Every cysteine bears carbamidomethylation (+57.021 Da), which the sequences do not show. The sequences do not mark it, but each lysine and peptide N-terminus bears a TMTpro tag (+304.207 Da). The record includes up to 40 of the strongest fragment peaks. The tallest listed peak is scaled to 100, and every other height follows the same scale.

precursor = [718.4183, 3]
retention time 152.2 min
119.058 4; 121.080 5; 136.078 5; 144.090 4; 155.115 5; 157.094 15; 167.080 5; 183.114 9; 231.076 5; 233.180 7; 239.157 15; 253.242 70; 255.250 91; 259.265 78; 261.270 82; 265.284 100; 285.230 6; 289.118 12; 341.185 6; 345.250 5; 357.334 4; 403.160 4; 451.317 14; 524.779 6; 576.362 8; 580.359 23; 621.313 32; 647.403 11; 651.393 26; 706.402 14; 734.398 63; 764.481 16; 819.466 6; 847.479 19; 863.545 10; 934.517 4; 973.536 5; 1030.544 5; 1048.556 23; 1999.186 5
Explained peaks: 451.317 -> y1 +K; 580.359 -> y2 +E; 651.393 -> y3 +A; 764.481 -> y4 +L; 863.545 -> y5 +V; 621.313 -> b3 +SDN; 734.398 -> b4 +I; 847.479 -> b5 +I; 934.517 -> b6 +S; 1048.556 -> b8 +GG; 973.536 -> b7-H2O; 1030.544 -> b8-H2O; 706.402 -> a4
Peptide matches:
#1 SDNIISGGLEVLAEK: almost certain, 99%
Formula: C82[13C]14H163N19[15N]4O31; Precursor error: +4.4 ppm; Matched intensity: 31%; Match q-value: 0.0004; Measured neutral mass: 2152.233 Da; Residues the ladder does not order: S1-N3, L9-E10

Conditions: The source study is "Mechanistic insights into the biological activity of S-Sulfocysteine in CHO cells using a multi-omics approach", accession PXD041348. Sample species: Cricetulus griseus. Peptides were produced with trypsin as the protease. Mass spectrometer: timsTOF Pro.